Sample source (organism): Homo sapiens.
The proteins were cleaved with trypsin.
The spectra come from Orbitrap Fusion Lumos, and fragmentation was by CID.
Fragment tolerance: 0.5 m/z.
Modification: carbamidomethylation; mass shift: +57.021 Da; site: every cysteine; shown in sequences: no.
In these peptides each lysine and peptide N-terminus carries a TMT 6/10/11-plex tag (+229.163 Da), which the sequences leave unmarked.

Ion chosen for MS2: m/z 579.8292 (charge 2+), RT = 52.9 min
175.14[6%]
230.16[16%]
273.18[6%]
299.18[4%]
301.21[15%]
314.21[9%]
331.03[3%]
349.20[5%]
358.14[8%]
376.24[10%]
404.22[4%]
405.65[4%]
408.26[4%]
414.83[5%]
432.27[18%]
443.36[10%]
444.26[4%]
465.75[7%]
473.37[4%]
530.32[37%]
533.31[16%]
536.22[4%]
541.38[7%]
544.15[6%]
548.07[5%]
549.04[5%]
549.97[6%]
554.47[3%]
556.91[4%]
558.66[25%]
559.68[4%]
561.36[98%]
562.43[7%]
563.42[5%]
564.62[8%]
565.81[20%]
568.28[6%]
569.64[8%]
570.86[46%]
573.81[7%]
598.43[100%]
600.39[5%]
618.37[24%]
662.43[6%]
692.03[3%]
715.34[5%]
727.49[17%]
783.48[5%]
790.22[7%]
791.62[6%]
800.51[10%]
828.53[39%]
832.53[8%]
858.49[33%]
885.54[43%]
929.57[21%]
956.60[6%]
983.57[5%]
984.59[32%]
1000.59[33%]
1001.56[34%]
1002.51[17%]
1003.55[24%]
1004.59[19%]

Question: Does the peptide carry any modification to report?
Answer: None to report.

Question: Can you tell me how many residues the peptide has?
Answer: 9 residues long.

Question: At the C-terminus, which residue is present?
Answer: The residue is arginine (R).

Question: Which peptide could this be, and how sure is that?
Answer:
- AMEGPLGVR: 0.99

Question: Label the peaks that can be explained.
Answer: 175.14 y(1), 541.38 y(5), 598.43 y(6), 727.49 y(7), 858.49 y(8), 301.21 b(1), 432.27 b(2), 561.36 b(3), 618.37 b(4), 715.34 b(5), 828.53 b(6), 885.54 b(7), 984.59 b(8), 314.21 y(3)-NH3, 600.39 b(4)-H2O, 273.18 a(1), 404.22 a(2), 533.31 a(3), 800.51 a(6), 956.60 a(8), 570.86 precursor-H2O++, 562.43 b(3) isotope

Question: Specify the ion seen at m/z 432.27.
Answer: m/z 432.27, ion b(2), the first 2 residues (AM), charge 1+.

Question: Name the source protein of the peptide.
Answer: Transmembrane protein PVRIG (PVRIG, Q6DKI7), residues 318 to 326.